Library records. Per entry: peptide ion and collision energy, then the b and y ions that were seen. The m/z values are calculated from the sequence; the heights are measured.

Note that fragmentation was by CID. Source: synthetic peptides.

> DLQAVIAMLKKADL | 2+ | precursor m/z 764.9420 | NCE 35
* Ion at 229.118, int. 3 b2
* Ion at 318.166, int. 1 y3
* Ion at 357.177, int. 18 b3
* Ion at 428.214, int. 41 b4
* Ion at 446.261, int. 19 y4
* Ion at 501.804, int. 3 y9^2
* Ion at 527.282, int. 30 b5
* Ion at 542.315, int. 2 b10^2
* Ion at 551.339, int. 3 y10^2
* Ion at 574.356, int. 20 y5
* Ion at 586.857, int. 7 y11^2
* Ion at 606.363, int. 2 b11^2
* Ion at 640.366, int. 15 b6
* Ion at 641.881, int. 42 b12^2
* Ion at 650.886, int. 21 y12^2
* Ion at 687.440, int. 24 y6
* Ion at 699.395, int. 100 b13^2
* Ion at 707.429, int. 23 y13^2
* Ion at 711.404, int. 22 b7
* Ion at 818.480, int. 28 y7
* Ion at 842.444, int. 17 b8
* Ion at 889.518, int. 63 y8
* Ion at 955.528, int. 17 b9
* Ion at 1002.602, int. 74 y9
* Ion at 1083.623, int. 3 b10
* Ion at 1101.670, int. 24 y10
* Ion at 1172.707, int. 16 y11
* Ion at 1211.718, int. 7 b11
* Ion at 1282.755, int. 2 b12
* Ion at 1300.766, int. 3 y12

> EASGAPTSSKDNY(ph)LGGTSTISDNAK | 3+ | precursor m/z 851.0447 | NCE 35
* Ion at 332.193, int. 7 y3
* Ion at 345.140, int. 2 b4
* Ion at 416.178, int. 21 b5
* Ion at 447.220, int. 10 y4
* Ion at 468.735, int. 2 y9^2
* Ion at 497.246, int. 3 y10^2
* Ion at 516.236, int. 11 b11^2
* Ion at 525.757, int. 3 y11^2
* Ion at 534.252, int. 43 y5
* Ion at 573.257, int. 8 b12^2
* Ion at 582.299, int. 9 y12^2
* Ion at 614.278, int. 3 b7
* Ion at 647.336, int. 34 y6
* Ion at 694.772, int. 20 b13^2
* Ion at 701.310, int. 4 b8
* Ion at 703.814, int. 4 y13^2
* Ion at 748.384, int. 40 y7
* Ion at 751.314, int. 18 b14^2
* Ion at 760.835, int. 3 y14^2
* Ion at 779.825, int. 4 b15^2
* Ion at 788.342, int. 3 b9
* Ion at 808.335, int. 7 b16^2
* Ion at 818.349, int. 12 y15^2
* Ion at 835.416, int. 55 y8
* Ion at 858.859, int. 3 b17^2
* Ion at 882.396, int. 6 y16^2
* Ion at 902.375, int. 4 b18^2
* Ion at 916.437, int. 4 b10
* Ion at 925.912, int. 16 y17^2
* Ion at 936.463, int. 22 y9
* Ion at 952.899, int. 2 b19^2
* Ion at 969.428, int. 12 y18^2
* Ion at 993.485, int. 33 y10
* Ion at 1009.441, int. 7 b20^2
* Ion at 1019.952, int. 9 y19^2
* Ion at 1031.464, int. 4 b11
* Ion at 1050.506, int. 100 y11
* Ion at 1052.957, int. 12 b21^2
* Ion at 1068.478, int. 99 y20^2
* Ion at 1103.997, int. 7 y21^2
* Ion at 1110.471, int. 7 b22^2
* Ion at 1132.508, int. 7 y22^2
* Ion at 1145.507, int. 7 b12
* Ion at 1163.590, int. 15 y12
* Ion at 1167.492, int. 7 b23^2
* Ion at 1176.024, int. 15 y23^2
* Ion at 1203.011, int. 2 b24^2
* Ion at 1211.542, int. 1 y24^2
* Ion at 1388.537, int. 3 b13
* Ion at 1406.620, int. 1 y13
* Ion at 1501.621, int. 2 b14
* Ion at 1558.642, int. 1 b15

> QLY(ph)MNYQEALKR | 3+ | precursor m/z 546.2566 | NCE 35
* Ion at 175.119, int. 3 y1
* Ion at 242.150, int. 1 b2
* Ion at 244.171, int. 4 y4^2
* Ion at 303.214, int. 4 y2
* Ion at 308.692, int. 5 y5^2
* Ion at 372.722, int. 12 y6^2
* Ion at 416.298, int. 7 y3
* Ion at 454.253, int. 28 y7^2
* Ion at 487.335, int. 14 y4
* Ion at 576.795, int. 33 y9^2
* Ion at 616.220, int. 21 b4
* Ion at 698.310, int. 100 y10^2
* Ion at 731.825, int. 1 b11^2
* Ion at 744.436, int. 6 y6
* Ion at 754.852, int. 3 y11^2
* Ion at 907.500, int. 1 y7

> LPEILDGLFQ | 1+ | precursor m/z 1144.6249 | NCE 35
* Ion at 340.187, int. 12 b3
* Ion at 407.229, int. 3 y3
* Ion at 453.271, int. 29 b4
* Ion at 464.250, int. 1 y4
* Ion at 566.355, int. 28 b5
* Ion at 579.277, int. 21 y5
* Ion at 681.382, int. 56 b6
* Ion at 692.361, int. 49 y6
* Ion at 738.403, int. 32 b7
* Ion at 805.445, int. 24 y7
* Ion at 851.487, int. 64 b8
* Ion at 934.488, int. 5 y8
* Ion at 998.556, int. 100 b9
* Ion at 1031.541, int. 12 y9